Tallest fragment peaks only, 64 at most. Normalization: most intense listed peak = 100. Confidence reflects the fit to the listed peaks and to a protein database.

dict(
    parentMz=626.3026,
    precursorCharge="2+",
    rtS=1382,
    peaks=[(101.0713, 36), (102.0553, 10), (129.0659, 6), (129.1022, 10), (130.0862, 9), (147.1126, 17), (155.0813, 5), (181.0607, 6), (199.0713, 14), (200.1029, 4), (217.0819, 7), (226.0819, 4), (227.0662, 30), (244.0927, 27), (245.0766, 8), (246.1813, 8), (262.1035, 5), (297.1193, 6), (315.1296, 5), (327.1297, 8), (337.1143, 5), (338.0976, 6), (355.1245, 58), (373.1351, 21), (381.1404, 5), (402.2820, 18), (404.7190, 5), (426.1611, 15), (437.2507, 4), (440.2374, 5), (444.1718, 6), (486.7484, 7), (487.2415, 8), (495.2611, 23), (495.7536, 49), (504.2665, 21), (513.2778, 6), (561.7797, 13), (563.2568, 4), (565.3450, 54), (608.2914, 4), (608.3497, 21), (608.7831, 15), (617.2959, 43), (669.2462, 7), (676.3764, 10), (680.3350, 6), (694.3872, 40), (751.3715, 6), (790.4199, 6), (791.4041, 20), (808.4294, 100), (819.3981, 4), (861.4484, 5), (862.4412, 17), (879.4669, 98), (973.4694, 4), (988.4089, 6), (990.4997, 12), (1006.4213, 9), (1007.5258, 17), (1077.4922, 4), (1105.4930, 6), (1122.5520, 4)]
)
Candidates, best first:
#1 EDQANEYRVK - 0.99
Modifications: none | Formula: C52H82N16O20 | Calculated monoisotopic mass: 1250.5891 Da | Error: +1.2 ppm | Intensity explained: 85% | Cleavages seen: 9 of 9 | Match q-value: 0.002 | Protein: Myosin-6 (MYH6, P13533) | Location: 1255-1264 | Taxon: Homo sapiens | Neutral mass: 1250.591 Da | Specificity: one end was not made by the enzyme
Ions assigned: 147.1126 y1, 246.1813 y2, 402.2820 y3, 565.3450 y4, 694.3872 y5, 808.4294 y6, 404.7190 y6^2, 879.4669 y7, 440.2374 y7^2, 1007.5258 y8, 504.2665 y8^2, 1122.5520 y9, 561.7797 y9^2, 245.0766 b2, 373.1351 b3, 444.1718 b4, 1006.4213 b8, 1105.4930 b9, 129.1022 y1-H2O, 130.0862 y1-NH3, 676.3764 y5-H2O, 790.4199 y6-H2O, 791.4041 y6-NH3, 861.4484 y7-H2O, 862.4412 y7-NH3, 990.4997 y8-NH3, 495.2611 y8-H2O^2, 495.7536 y8-NH3^2, 227.0662 b2-H2O, 355.1245 b3-H2O, 426.1611 b4-H2O, 669.2462 b6-H2O, 988.4089 b8-H2O, 102.0553 a1, 217.0819 a2, 1077.4922 a9, 617.2959 parent-H2O^2, 200.1029 internal-QA, 244.0927 internal-DQ, 315.1296 internal-DQA, 563.2568 internal-NEYR, 101.0713 immonium Q

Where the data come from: Taxonomy: Homo sapiens. Sample details: material: right atrium biopsy; clinical group: mitral valve regurgitation; fraction: 7. Digestion enzyme: trypsin. MS instrument: Q Exactive | fragmentation: HCD.